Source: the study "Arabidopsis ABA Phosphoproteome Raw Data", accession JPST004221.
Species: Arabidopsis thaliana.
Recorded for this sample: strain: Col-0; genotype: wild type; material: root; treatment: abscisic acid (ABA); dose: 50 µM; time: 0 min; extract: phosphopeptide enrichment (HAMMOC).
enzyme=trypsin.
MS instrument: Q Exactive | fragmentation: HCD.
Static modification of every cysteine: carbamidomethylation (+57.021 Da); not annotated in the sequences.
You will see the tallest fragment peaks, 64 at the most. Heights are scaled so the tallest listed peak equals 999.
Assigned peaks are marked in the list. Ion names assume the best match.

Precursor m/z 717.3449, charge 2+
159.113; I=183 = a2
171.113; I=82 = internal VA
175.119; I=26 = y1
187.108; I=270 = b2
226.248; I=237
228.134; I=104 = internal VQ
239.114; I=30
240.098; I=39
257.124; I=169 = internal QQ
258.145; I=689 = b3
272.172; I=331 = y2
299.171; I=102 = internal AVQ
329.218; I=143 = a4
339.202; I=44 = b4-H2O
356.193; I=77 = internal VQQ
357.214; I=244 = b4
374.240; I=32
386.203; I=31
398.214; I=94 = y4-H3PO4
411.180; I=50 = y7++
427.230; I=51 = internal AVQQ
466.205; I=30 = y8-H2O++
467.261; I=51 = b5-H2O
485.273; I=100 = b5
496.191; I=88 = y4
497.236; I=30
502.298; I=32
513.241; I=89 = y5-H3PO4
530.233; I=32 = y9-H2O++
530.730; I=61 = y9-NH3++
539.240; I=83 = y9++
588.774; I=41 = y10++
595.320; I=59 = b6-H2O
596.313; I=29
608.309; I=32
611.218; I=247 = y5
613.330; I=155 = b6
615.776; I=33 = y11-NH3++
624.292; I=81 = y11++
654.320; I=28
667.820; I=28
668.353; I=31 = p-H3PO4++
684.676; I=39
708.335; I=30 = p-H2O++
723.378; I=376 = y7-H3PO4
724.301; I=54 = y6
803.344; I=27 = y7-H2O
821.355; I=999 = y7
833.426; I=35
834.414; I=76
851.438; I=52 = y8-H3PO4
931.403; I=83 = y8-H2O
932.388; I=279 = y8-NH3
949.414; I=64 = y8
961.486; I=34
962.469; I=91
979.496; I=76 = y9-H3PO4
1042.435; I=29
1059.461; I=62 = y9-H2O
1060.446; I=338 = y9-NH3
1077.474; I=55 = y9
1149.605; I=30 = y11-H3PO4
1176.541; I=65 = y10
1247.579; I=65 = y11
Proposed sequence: SVAVQQPIDGS[+79.9663]PR
Certainty: high
PTMs: phosphorylation on S11
Formula: C57H97N18O23P
Precursor mass error: +2.8 ppm
Backbone bonds with an ion: 10 of 12
Stretches of unproven order: S1-V2, G10-S11